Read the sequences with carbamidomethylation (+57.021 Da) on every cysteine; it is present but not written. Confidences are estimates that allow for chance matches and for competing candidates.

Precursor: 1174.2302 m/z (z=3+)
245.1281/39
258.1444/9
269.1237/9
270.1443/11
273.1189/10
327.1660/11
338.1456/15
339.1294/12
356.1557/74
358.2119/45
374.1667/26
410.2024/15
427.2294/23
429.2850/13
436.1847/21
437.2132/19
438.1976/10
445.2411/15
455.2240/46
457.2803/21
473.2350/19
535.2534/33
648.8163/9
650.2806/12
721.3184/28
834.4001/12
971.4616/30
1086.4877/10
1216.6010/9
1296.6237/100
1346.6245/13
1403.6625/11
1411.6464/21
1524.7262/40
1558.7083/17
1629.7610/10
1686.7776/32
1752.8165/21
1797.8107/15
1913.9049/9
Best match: SQGTVPFLVSCTAGTTVQGAFDPLDHIADVCEK
Confidence: 99%
Mods: only the fixed ones; Chemical formula: C152H238N40O52S2; Share of listed intensity explained: 81%; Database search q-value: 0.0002; Protein: Cysteine sulfinic acid decarboxylase (CSAD, A0A671X9I3); Order taken from the database: S1-G3, P6-T16, V17-Q18, P23-L24, C31-K33
Matched peaks: 436.1847 is y3+; 535.2534 is y4+; 650.2806 is y5+; 721.3184 is y6+; 834.4001 is y7+; 971.4616 is y8+; 1086.4877 is y9+; 1296.6237 is y11+; 648.8163 is y11++; 1411.6464 is y12+; 1558.7083 is y13+; 1629.7610 is y14+; 1686.7776 is y15+; 1913.9049 is y17+; 1524.7262 is y28++; 273.1189 is b3+; 374.1667 is b4+; 473.2350 is b5+; 258.1444 is y2-H2O+; 1797.8107 is y16-NH3+; 356.1557 is b4-H2O+; 455.2240 is b5-H2O+; 445.2411 is a5+; 245.1281 is int(PF); 358.2119 is int(PFL); 437.2132 is int(DHIA); 457.2803 is int(VPFL)

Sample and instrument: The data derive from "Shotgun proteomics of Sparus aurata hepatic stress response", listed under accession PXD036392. The specimen is from Sparus aurata. Sample conditions: material: liver; trial: net handling; time: 45 days. Proteolytic enzyme: trypsin. What were the spectra measured on? Q Exactive.